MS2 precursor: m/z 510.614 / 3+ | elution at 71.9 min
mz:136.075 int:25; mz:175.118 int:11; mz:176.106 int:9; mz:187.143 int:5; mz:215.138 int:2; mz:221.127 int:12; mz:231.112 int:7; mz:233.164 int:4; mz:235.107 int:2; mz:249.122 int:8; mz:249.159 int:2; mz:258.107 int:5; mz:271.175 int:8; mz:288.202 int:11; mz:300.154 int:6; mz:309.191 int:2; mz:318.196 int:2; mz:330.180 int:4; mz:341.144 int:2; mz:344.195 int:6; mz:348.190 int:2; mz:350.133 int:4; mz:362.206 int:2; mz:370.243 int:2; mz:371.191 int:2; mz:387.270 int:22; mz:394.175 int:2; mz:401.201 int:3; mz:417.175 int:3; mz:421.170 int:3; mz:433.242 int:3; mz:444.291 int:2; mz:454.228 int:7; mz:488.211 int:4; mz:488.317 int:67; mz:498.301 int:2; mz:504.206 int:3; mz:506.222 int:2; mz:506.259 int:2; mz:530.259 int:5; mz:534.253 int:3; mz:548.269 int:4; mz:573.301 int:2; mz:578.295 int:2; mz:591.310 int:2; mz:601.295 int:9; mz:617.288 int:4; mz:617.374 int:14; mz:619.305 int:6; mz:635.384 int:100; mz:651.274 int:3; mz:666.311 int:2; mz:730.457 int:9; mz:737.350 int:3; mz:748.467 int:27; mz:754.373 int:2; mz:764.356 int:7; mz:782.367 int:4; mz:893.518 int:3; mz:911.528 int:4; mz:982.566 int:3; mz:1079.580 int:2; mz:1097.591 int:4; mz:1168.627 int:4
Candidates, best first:
- FTIADAYLFTVLR	firm, 99%
PTMs: none; Share of listed intensity explained: 86%; Bond coverage: 11 of 12
Ions assigned: 136.075 immonium Y, 175.118 y1, 187.143 int(TI-CO), 215.138 int(TI), 221.127 a2, 231.112 b2-H2O, 235.107 int(AY), 249.122 b2, 258.107 int(ADA), 271.175 y2-NH3, 288.202 y2, 300.154 int(IAD), 309.191 y5-H2O++, 318.196 y5++, 344.195 b3-H2O, 348.190 int(AYL), 350.133 int(DAY), 362.206 b3, 370.243 y3-NH3, 371.191 int(IADA), 387.270 y3, 401.201 int(TIAD), 421.170 int(ADAY), 433.242 b4, 488.317 y4, 530.259 b5-H2O, 548.269 b5, 591.310 a6, 601.295 b6-H2O, 617.374 y5-H2O, 619.305 b6, 635.384 y5, 730.457 y6-H2O, 748.467 y6, 754.373 a7, 764.356 b7-H2O, 782.367 b7, 893.518 y7-H2O, 911.528 y7, 982.566 y8, 1079.580 y9-H2O, 1097.591 y9, 1168.627 y10

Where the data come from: The peptides come from proteins digested with trypsin. Spectra were acquired by HCD fragmentation; the instrument was Orbitrap Fusion Lumos.